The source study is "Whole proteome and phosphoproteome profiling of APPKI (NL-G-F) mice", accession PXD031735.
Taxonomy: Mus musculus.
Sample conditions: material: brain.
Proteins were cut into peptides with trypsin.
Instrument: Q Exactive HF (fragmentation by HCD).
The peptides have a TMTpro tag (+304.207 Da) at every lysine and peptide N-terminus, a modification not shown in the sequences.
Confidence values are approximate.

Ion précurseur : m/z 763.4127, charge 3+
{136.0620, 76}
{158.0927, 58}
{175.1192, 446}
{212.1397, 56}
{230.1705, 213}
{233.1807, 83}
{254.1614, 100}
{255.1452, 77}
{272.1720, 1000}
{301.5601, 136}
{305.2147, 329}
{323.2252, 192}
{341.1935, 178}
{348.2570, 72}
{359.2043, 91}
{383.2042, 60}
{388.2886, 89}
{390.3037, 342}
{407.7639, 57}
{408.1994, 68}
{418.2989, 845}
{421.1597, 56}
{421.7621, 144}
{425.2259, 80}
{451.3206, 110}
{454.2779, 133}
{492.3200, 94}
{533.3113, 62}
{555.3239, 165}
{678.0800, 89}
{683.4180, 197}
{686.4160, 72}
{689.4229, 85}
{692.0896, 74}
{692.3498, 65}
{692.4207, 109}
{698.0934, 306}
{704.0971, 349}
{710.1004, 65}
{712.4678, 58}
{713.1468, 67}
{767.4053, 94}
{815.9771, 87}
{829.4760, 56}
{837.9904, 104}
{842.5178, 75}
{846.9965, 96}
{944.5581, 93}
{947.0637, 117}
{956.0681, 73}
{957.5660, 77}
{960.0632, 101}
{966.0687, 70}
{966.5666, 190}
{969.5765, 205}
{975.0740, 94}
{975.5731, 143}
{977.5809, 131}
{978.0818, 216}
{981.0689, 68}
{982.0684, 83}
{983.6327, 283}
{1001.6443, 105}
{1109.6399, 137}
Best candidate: LPGNRPTS[+79.9663]PKIS[+79.9663]PR
Estimated confidence: 98%
Modified residues: phosphorylation on S8 and phosphorylation on S12
Elemental formula: C82[13C]14H166N24[15N]4O31P2
Calculated monoisotopic mass: 2287.2100 Da
Source protein: Phosphodiesterase (Pde4b, Q8VBU5)
Precursor neutral mass: 2287.216 Da
Order not fixed by the main ion series: P2-N4, P6-S12
Identified fragments: y1-NH3 = 158.0927, y1 = 175.1192, y2-H2O = 254.1614, y2-NH3 = 255.1452, y2 = 272.1720, tag ion = 305.2147, y3-H3PO4 = 341.1935, a1 = 390.3037, b1 = 418.2989, y3-H2O = 421.1597, b5(2+) = 421.7621, internal PGNR = 425.2259, y4-H3PO4 = 454.2779, y6-H3PO4(2+) = 492.3200, b8-H3PO4(2+) = 555.3239, b4 = 686.4160, b5 = 842.5178, y6-H3PO4 = 983.6327, b8-H3PO4 = 1109.6399